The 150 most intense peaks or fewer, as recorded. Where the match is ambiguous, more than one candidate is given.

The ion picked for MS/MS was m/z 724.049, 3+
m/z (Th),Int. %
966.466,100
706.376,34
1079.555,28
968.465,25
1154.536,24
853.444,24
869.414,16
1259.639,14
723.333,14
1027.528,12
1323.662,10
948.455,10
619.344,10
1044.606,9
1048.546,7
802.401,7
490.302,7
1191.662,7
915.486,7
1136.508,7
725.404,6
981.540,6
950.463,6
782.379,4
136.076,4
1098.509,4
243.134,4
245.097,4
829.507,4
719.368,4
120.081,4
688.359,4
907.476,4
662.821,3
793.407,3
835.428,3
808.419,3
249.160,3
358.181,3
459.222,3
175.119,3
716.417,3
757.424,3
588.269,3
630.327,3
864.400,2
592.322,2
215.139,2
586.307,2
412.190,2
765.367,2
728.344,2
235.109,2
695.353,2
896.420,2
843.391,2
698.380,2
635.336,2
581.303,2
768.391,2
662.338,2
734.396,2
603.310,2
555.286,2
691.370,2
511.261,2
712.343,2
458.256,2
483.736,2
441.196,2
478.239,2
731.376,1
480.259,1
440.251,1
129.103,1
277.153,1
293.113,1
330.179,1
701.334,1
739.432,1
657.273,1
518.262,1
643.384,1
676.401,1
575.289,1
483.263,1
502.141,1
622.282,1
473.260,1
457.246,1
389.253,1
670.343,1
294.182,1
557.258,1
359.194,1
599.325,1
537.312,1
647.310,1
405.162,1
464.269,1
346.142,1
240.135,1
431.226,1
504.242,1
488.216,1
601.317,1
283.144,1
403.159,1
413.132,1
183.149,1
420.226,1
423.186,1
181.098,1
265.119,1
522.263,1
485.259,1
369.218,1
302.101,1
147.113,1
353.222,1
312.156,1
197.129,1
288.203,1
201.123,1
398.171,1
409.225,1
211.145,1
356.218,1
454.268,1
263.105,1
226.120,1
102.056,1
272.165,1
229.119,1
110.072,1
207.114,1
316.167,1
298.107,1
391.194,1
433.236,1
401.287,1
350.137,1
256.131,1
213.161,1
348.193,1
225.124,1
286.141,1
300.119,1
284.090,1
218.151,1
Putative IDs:
- YLSTAVVLPM[Oxidation]LPSSNTASFR, confident, 99%
Mods: oxidation on M10
Theoretical neutral mass: 2169.1140 Da
Bonds covered: 14 of 19
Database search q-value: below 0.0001
Protein match: Eukaryotic translation initiation factor 3 subunit B (BN1205_053270, B9PYW7)
Protein positions: 602-621
Organism: Toxoplasma gondii
Order not fixed by the main ion series: Y1-L2, S3-T4, A5-V6, P9-M10, S18-F19
Matched peaks: immonium F = 120.081; immonium Y = 136.076; y1 = 175.119; internal LP-28 = 183.149; internal LS = 201.123; internal SF-28 = 207.114; internal LP = 211.145; internal VL = 213.161; internal SF = 235.109; internal PM[Oxidation] = 245.097; a2 = 249.160; b2 = 277.153; internal LPM[Oxidation] = 358.181; internal STAV = 359.194; y3 = 409.225; internal VLPM[Oxidation] = 457.246; y4 = 480.259; y9^2 = 483.736; b5-18 = 518.262; y5 = 581.303; b6 = 635.336; y6 = 695.353; b7 = 734.396; y7-17 = 765.367; y14^2 = 768.391; y7 = 782.379; y16^2 = 853.444; y8 = 869.414; y9-18 = 948.455; y9 = 966.466; y10 = 1079.555; y12-64 = 1259.639; y12 = 1323.662

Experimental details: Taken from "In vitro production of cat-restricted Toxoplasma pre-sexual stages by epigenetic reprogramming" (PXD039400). Species listed for the study: Homo sapiens and Toxoplasma gondii RH. Sample conditions: strain: RH AP2XII-1 mAID / AP2XI-2 mAID; material: infected human foreskin fibroblast cells; genotype: AP2XII-1 and AP2XI-2 conditional double knockdown (auxin-inducible degron); treatment: indole-3-acetic acid (AP2 depletion); time: 48 h; medium: DMEM with 10% fetal bovine serum. Protease used: trypsin. Instrument | Q Exactive HF.